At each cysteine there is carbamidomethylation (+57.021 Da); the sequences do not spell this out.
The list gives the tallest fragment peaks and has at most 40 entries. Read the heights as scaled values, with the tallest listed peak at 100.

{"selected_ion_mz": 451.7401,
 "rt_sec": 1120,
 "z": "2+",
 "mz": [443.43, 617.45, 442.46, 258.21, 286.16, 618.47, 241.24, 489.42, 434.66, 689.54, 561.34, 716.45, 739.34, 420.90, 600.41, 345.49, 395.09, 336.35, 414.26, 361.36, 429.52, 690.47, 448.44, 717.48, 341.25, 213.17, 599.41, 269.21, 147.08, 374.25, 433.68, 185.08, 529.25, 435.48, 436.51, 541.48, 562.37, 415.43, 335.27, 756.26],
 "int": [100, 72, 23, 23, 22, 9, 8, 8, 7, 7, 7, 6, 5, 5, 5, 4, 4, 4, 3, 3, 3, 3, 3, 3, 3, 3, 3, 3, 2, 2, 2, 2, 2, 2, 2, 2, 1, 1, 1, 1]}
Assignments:
y1 +K 147.08
y3 +NI 374.25
y4 +D 489.42
y5 +Q 617.45
y6 +V 716.45
b2 +WV 286.16
b3 +Q 414.26
b4 +D 529.25
y5-H2O 599.41
y5-NH3 600.41
b2-NH3 269.21
b6-NH3 739.34
a2 258.21
p-H2O++ 442.46
y5 isotope 618.47
y6 isotope 717.48
Leading candidate: WVQDNIK - 0.99
Modifications: none
Error: -0.1 ppm
Bonds covered: 5 of 6
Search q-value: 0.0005
Order taken from the database: N5-I6

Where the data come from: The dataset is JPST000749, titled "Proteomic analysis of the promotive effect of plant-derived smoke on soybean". Conditions of this sample: organism: Glycine max (soybean). Protease: trypsin. These spectra were measured on LTQ Orbitrap. Fragments were measured at unit resolution, so match them within 0.5 m/z.